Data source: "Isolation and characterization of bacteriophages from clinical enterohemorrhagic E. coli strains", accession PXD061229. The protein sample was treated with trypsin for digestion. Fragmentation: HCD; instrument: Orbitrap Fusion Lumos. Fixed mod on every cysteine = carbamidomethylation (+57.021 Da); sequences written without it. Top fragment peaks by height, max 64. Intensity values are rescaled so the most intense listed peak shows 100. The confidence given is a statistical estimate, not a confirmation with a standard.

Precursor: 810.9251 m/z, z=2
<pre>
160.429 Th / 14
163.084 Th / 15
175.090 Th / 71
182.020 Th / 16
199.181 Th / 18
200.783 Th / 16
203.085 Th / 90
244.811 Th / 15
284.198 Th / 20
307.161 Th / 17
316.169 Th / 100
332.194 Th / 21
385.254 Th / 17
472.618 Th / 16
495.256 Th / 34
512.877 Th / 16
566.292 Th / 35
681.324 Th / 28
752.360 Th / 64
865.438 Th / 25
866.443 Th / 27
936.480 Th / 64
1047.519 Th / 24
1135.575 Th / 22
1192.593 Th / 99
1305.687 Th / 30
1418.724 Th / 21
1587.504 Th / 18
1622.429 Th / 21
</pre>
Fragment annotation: a2 (175.090); b2 (203.085); internal LLG (284.198); b3 (316.169); y3 (332.194); y4 (495.256); y5 (566.292); y6 (681.324); y7 (752.360); y8 (865.438); y8 iso1 (866.443); y9 (936.480); y10-NH3 (1047.519); y11 (1135.575); y12 (1192.593); y13 (1305.687)
Proposed sequence: AMLLGAQALAN[Deamidated]AYGQK, near certain, 99%
Molecular formula: C71H117N19O22S; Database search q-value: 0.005; Precursor neutral mass: 1619.836 Da